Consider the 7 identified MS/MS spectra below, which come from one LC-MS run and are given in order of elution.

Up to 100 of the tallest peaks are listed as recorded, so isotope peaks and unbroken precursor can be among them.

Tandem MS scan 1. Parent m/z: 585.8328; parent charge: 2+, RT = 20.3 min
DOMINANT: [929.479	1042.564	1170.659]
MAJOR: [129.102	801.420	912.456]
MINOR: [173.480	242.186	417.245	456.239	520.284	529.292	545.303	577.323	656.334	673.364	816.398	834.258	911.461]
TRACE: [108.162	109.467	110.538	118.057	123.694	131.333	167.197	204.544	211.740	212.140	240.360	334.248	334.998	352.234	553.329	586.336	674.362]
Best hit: KLQQQQREL (confidence 0.99)
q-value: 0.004
Source protein: Pericentriolar material 1 protein (PCM1, Q15154)
Protein positions: 738-746
Measured neutral mass: 1169.651 Da
Ion assignments:
- b2, 242.186
- b3-H2O, 352.234
- y3, 417.245
- y7-H2O^2, 456.239
- b8^2, 520.284
- y4, 545.303
- precursor-NH3^2, 577.323
- y5-NH3, 656.334
- y5, 673.364
- y5 isotope, 674.362
- y6, 801.420
- y7-H2O, 911.461
- y7-NH3, 912.456
- y7, 929.479
- y8, 1042.564
- precursor, 1170.659

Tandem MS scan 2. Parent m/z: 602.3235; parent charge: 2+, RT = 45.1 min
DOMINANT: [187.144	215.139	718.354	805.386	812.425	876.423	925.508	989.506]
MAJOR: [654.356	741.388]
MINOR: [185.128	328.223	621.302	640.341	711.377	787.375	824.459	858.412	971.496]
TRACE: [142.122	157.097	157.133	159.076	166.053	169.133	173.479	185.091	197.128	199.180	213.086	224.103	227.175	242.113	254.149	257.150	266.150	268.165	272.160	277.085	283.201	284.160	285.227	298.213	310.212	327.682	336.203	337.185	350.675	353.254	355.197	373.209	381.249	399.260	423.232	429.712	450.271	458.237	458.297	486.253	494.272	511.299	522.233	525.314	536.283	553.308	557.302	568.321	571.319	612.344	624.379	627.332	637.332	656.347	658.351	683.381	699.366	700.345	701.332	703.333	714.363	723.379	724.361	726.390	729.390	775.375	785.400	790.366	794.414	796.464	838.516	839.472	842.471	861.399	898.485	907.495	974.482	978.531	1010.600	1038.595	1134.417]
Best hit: TLLASPVRAEM(ox) (confidence 0.99)
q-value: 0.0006
Source protein: Alpha-2-macroglobulin (A2M, Q7SIH1)
Protein positions: 703-713
Measured neutral mass: 1202.632 Da
Ion assignments:
- internal-SP-CO, 157.097
- internal-LA-CO, 157.133
- internal-AS, 159.076
- y1, 166.053
- internal-SP, 185.091
- internal-LA, 185.128
- a2, 187.144
- b2-H2O, 197.128
- internal-LL-CO, 199.180
- b2, 215.139
- internal-LL, 227.175
- internal-LAS-H2O, 254.149
- internal-SPV-H2O, 266.150
- internal-LAS, 272.160
- y2-H2O, 277.085
- internal-SPV, 284.160
- internal-LLA, 298.213
- b3-H2O, 310.212
- b3, 328.223
- y6-H2O^2, 350.675
- internal-ASPV, 355.197
- b4-H2O, 381.249
- b4, 399.260
- y8-H2O^2, 429.712
- y4-CH4SO, 458.237
- y9-H2O^2, 486.253
- y4, 522.233
- internal-PVRAE, 553.308
- y5-CH4SO, 557.302
- y5, 621.302
- y6-CH4SO, 654.356
- y6-H2O, 700.345
- y6-NH3, 701.332
- y6, 718.354
- y7-CH4SO, 741.388
- y7-H2O, 787.375
- y7, 805.386
- y8-CH4SO, 812.425
- b8, 838.516
- y8-H2O, 858.412
- y8, 876.423
- y9-CH4SO, 925.508
- y9-H2O, 971.496
- y9, 989.506
- a10, 1010.600
- b10, 1038.595

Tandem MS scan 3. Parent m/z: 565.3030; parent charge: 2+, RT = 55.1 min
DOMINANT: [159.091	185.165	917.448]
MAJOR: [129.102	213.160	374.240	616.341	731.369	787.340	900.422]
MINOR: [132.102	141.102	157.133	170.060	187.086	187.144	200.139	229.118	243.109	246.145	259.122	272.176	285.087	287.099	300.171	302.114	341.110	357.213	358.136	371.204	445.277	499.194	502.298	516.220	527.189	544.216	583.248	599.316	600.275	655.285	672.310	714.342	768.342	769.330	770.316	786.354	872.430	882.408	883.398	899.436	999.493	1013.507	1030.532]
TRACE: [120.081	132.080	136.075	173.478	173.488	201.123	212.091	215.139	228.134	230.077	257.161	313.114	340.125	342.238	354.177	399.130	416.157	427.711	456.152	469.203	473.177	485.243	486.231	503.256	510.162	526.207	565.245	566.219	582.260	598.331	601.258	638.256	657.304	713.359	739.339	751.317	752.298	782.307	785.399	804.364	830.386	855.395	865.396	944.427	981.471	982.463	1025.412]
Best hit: VLWDNGAKNL (confidence 0.99)
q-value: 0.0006
Source protein: E3 ubiquitin-protein ligase MIB1 (MIB1, Q86YT6)
Protein positions: 195-204
Measured neutral mass: 1128.591 Da
Ion assignments:
- y1, 132.102
- Imm-W, 159.091
- a2, 185.165
- internal-AK, 200.139
- b2, 213.160
- y2-H2O, 228.134
- y2-NH3, 229.118
- internal-DN, 230.077
- internal-NGA, 243.109
- y2, 246.145
- internal-GAK, 257.161
- internal-LW-CO, 272.176
- internal-DNG, 287.099
- internal-LW, 300.171
- internal-WD, 302.114
- y3-NH3, 357.213
- internal-DNGA, 358.136
- internal-NGAK, 371.204
- y3, 374.240
- internal-WDN, 416.157
- y4, 445.277
- internal-WDNG, 473.177
- y5, 502.298
- y6-NH3, 599.316
- y6, 616.341
- y7-H2O, 713.359
- y7-NH3, 714.342
- y7, 731.369
- b7-NH3, 739.339
- y8-H2O, 899.436
- y8-NH3, 900.422
- y8, 917.448
- b9-NH3, 981.471
- y9-NH3, 1013.507
- y9, 1030.532

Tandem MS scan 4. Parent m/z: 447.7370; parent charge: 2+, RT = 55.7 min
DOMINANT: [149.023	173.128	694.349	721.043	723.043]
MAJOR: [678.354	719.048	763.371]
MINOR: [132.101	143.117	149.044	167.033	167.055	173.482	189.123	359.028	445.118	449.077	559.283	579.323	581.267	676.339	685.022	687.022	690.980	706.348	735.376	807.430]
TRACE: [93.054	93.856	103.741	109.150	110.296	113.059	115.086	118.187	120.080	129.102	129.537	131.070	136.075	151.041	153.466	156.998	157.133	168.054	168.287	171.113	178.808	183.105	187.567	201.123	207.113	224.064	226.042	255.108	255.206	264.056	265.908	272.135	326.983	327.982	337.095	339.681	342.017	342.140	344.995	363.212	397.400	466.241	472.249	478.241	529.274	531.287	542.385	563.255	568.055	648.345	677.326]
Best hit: SLDRSFGL (confidence 0.99)
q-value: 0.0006
Source protein: Gamma-tubulin complex component 3 (TUBGCP3, Q96CW5)
Protein positions: 312-319
Measured neutral mass: 893.459 Da
Ion assignments:
- Imm-F, 120.080
- y1, 132.101
- y2-H2O, 171.113
- a2, 173.128
- y2, 189.123
- b2, 201.123
- b4, 472.249
- a5, 531.287
- b5, 559.283
- y5, 579.323
- y6-H2O, 676.339
- y6-NH3, 677.326
- a6, 678.354
- y6, 694.349
- b6, 706.348
- a7, 735.376
- b7, 763.371
- y7, 807.430

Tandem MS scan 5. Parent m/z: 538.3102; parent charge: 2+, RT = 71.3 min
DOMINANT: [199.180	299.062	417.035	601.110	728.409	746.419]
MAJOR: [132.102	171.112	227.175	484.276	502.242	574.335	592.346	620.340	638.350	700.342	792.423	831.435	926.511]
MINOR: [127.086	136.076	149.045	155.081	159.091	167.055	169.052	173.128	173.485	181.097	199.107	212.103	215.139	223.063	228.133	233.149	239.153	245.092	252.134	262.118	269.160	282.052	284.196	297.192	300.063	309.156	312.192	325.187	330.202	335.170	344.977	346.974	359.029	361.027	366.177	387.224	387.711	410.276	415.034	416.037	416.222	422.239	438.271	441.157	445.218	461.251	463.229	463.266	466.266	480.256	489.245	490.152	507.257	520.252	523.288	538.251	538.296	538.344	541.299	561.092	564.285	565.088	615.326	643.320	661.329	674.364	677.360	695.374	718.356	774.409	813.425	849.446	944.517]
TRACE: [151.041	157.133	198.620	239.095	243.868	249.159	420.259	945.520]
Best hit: LLGPGPGPGPTL (confidence 0.99)
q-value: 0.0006
Source protein: Decreased expression in renal and prostate cancer protein (DERPC, P0CG12)
Protein positions: 118-129
Measured neutral mass: 1074.606 Da
Ion assignments:
- internal-GP-CO, 127.086
- y1, 132.102
- internal-GP, 155.081
- internal-LG, 171.112
- internal-PT-H2O, 181.097
- internal-PT, 199.107
- a2, 199.180
- internal-GPG, 212.103
- y2-H2O, 215.139
- b2, 227.175
- y2, 233.149
- internal-PGP, 252.134
- b3, 284.196
- internal-GPGP, 309.156
- y3-H2O, 312.192
- internal-LGPG, 325.187
- y3, 330.202
- y4, 387.224
- a5, 410.276
- b5-H2O, 420.259
- b5, 438.271
- internal-PGPGPG, 463.229
- y5-H2O, 466.266
- y5, 484.276
- internal-PGPGPT, 507.257
- y6-H2O, 523.288
- y6, 541.299
- b7-H2O, 574.335
- b7, 592.346
- y7-H2O, 620.340
- y7, 638.350
- y8-H2O, 677.360
- y8, 695.374
- b9-H2O, 728.409
- b9, 746.419
- y9-H2O, 774.409
- y9, 792.423
- y10-H2O, 831.435
- y10, 849.446
- b11-H2O, 926.511
- b11, 944.517
- b11 isotope, 945.520

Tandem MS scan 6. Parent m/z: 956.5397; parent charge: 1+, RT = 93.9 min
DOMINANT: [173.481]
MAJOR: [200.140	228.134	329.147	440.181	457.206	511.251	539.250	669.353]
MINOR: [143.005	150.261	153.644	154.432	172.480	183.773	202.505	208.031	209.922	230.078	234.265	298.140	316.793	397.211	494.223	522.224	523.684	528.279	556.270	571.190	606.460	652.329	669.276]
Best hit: NLNDVLVGL (confidence 0.95)
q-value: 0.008
Source protein: Myc box-dependent-interacting protein 1 (BIN1, O00499)
Protein positions: 262-270
Measured neutral mass: 955.532 Da
Ion assignments:
- a2, 200.140
- b2, 228.134
- internal-NDV, 329.147
- b4-NH3, 440.181
- b4, 457.206
- a5, 528.279
- b5-NH3, 539.250
- b5, 556.270
- b6-NH3, 652.329
- b6, 669.353

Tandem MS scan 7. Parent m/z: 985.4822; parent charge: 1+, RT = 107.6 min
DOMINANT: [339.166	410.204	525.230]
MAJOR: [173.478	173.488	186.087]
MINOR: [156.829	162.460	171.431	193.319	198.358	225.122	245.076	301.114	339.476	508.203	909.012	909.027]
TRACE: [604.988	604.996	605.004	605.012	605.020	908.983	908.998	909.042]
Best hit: (pyro)-QLNADEISL (confidence 0.95)
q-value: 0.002
Source protein: Eukaryotic translation initiation factor 4 gamma 2 (EIF4G2, P78344)
Protein positions: 466-474
Measured neutral mass: 984.475 Da
Ion assignments:
- internal-NA, 186.087
- b2, 225.122
- internal-DE, 245.076
- internal-NAD, 301.114
- b3, 339.166
- b4, 410.204
- b5-NH3, 508.203
- b5, 525.230

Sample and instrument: Sample: Homo sapiens. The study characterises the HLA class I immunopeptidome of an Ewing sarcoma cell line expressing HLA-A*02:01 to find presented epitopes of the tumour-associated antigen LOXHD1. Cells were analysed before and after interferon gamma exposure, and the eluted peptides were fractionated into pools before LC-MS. No digest: the peptides were measured without adding a protease. Spectra were acquired on Orbitrap Fusion.